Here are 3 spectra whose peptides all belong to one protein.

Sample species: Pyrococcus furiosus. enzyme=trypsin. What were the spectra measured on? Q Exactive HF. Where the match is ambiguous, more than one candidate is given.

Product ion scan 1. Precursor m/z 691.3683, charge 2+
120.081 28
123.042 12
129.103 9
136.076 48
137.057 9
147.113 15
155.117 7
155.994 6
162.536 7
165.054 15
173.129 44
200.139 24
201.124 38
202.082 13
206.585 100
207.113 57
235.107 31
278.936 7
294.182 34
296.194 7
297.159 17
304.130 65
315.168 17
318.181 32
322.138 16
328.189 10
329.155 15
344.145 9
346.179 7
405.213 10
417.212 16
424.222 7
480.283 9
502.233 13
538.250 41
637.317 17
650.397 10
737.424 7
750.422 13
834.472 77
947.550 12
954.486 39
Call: ISNLGFLVDEFK
ID confidence: 90%
Other possibilities: none found
Interpreted peaks: 147.113 (y_1); 294.182 (y_2); 538.250 (y_4); 637.317 (y_5); 954.486 (y_8); 201.124 (b_2); 315.168 (b_3); 129.103 (y_1-H2O); 405.213 (y_3-H2O); 297.159 (b_3-H2O); 173.129 (a_2); 318.181 (int. LGF); 328.189 (int. LVD); 344.145 (int. VDE); 120.081 (Imm-F)
Further peaks fit a co-eluting peptide: AYSILPSLGSFVK, 2+, precursor 691.39. Ions: 235.107 (b_2); 322.138 (b_3); 480.283 (y_4); 737.424 (y_7); 834.472 (y_8)

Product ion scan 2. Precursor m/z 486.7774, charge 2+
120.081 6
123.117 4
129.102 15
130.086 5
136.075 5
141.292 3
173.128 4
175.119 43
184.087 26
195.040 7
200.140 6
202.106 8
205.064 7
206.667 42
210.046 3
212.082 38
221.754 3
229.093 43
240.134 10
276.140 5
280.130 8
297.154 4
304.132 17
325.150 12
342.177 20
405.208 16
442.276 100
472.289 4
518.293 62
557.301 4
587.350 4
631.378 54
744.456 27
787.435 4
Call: NNLILTER
ID confidence: 99%
Other possibilities: none found
Interpreted peaks: 175.119 (y_1); 405.208 (y_3); 518.293 (y_4); 631.378 (y_5); 744.456 (y_6); 229.093 (b_2); 342.177 (b_3); 325.150 (b_3-NH3)

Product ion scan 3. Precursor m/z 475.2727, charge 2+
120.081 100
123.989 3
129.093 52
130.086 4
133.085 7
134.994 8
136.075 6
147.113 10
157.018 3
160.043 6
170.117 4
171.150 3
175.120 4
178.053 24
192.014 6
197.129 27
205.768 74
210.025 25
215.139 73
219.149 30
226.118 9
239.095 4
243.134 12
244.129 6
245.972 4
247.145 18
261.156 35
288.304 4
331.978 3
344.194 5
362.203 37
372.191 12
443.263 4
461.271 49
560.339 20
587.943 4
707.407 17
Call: EIFVVTNK
ID confidence: 99%
Other possibilities: none found
Interpreted peaks: 147.113 (y_1); 261.156 (y_2); 362.203 (y_3); 461.271 (y_4); 560.339 (y_5); 707.407 (y_6); 243.134 (b_2); 130.086 (y_1-NH3); 244.129 (y_2-NH3); 344.194 (y_3-H2O); 443.263 (y_4-H2O); 372.191 (b_3-H2O); 215.139 (a_2); 219.149 (int. FV-CO); 247.145 (int. FV); 120.081 (Imm-F)

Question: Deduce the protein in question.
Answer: mannose-1-phosphate guanylyltransferase (PF0589, Q8U382).

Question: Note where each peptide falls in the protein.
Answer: EIFVVTNK (51-58), ISNLGFLVDEFK (162-173), NNLILTER (294-301).

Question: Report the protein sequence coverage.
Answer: Together they cover 28 out of 461 residues (6%).